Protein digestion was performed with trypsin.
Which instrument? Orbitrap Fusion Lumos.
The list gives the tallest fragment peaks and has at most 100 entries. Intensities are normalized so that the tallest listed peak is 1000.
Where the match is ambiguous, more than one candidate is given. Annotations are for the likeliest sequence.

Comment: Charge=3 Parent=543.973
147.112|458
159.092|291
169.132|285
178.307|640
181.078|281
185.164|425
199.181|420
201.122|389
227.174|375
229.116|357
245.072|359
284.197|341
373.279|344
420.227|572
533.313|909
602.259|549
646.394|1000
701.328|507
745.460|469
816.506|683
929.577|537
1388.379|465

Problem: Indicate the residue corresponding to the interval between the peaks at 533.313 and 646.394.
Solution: gap=113.081; residue=leucine or isoleucine (L/I); residue mass=113.084

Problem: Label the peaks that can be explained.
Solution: 147.112 (y1 +K); 420.227 (y4 +MAA); 533.313 (y5 +L); 646.394 (y6 +L); 745.460 (y7 +V); 816.506 (y8 +A); 929.577 (y9 +L); 602.259 (b6); 701.328 (b7 +V); 201.122 (y2-NH3); 199.181 (int LL-CO); 227.174 (int LL); 229.116 (int EV); 284.197 (int VLA)

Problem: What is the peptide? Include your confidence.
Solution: {"MGGLNEVLAVLLMAAK": 0.99}